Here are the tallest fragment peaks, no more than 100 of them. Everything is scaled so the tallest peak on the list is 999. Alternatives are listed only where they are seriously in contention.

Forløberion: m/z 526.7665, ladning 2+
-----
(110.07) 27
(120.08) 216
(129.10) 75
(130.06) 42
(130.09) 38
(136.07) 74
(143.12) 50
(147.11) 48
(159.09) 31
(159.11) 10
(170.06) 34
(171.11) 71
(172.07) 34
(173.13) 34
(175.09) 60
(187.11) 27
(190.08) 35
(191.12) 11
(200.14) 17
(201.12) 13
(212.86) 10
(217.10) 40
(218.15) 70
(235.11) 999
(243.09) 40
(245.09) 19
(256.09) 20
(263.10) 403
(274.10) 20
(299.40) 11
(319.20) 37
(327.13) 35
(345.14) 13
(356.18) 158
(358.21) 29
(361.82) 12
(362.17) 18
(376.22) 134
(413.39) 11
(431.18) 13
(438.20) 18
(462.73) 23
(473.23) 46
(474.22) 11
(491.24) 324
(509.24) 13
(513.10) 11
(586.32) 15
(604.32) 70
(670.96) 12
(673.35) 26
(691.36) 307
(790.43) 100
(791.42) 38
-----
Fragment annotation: [(147.11, "y1 +K"), (218.15, "y2 +A"), (319.20, "y3 +T"), (376.22, "y4 +G"), (491.24, "y5 +N[+0.9840]"), (604.32, "y6 +I"), (691.36, "y7 +S"), (790.43, "y8 +V"), (263.10, "b2 +DF"), (362.17, "b3 +V"), (129.10, "y1-H2O"), (130.09, "y1-NH3"), (200.14, "y2-H2O"), (201.12, "y2-NH3"), (358.21, "y4-H2O"), (473.23, "y5-H2O"), (474.22, "y5-NH3"), (586.32, "y6-H2O"), (673.35, "y7-H2O"), (245.09, "b2-H2O"), (235.11, "a2"), (159.11, "internal VS-CO"), (187.11, "internal VS"), (256.09, "internal N[+0.9840]GT-H2O"), (274.10, "internal N[+0.9840]GT"), (345.14, "internal N[+0.9840]GTA"), (120.08, "imm F")]
Peptide candidates:
1. DFVSIN[+0.9840]GTAK [99%]
Calculated monoisotopic mass: 1051.5186 Da
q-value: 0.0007
Precursor neutral mass: 1051.518 Da

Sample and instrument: Enzyme used for proteolysis: trypsin. The measurements were made on Q Exactive. Processing: isotope clusters collapsed and converted to charge 1; other peaks left as measured.